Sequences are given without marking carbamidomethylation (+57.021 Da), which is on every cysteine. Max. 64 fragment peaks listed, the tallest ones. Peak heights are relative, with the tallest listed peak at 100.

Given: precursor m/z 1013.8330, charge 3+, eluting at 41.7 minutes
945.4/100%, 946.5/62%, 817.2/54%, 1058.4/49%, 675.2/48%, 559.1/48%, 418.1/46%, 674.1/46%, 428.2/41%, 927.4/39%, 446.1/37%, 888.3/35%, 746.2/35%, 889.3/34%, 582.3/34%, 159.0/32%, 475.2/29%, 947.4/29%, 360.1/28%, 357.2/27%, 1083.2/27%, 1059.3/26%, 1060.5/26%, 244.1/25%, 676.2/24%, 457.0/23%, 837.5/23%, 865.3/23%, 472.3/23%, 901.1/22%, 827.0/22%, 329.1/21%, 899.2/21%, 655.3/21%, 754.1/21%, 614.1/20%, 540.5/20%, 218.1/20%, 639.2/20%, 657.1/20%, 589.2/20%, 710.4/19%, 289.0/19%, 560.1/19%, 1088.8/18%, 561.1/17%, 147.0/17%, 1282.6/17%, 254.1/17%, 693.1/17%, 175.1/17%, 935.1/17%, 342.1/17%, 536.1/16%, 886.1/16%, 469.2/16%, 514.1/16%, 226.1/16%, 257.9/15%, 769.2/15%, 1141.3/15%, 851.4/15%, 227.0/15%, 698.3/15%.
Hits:
1. GSDWIDPEDPTVIAENELLGAAASIDAAAK | 0.90
Chemical formula: C132H207N33O49
Theoretical neutral mass: 3038.4720 Da
Share of listed intensity explained: 48%
Fragment matches:
945.4,y11
946.5,y11 isotope
817.2,y9
1058.4,y12
675.2,y7
559.1,b5
674.1,b6
927.4,y11-H2O
446.1,b4
888.3,y10
746.2,y8
159.0,immonium W
475.2,y5
360.1,y4
1059.3,y12 isotope
676.2,y7 isotope
218.1,y2
289.0,y3
560.1,b5 isotope
147.0,y1
1282.6,y14-H2O
935.1,b17 2+
342.1,y4-H2O

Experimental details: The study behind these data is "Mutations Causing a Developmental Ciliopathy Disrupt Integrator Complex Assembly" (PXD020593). Organisms in this study: Drosophila melanogaster and Homo sapiens. The study identifies INTS13 germline variants in families with an oral-facial-digital ciliopathy and tests how they affect Integrator complex assembly. These runs are affinity pull-downs from nuclear extracts of S2 cells expressing tagged wild-type INTS13, the two patient-derived INTS13 variants, or INTS15, compared with control pull-downs, to identify co-purifying Integrator subunits. The sample: strain: S2. The digestion used trypsin. The experiment used Orbitrap Fusion as its mass spectrometer. Fragment m/z values are accurate only to about 0.5.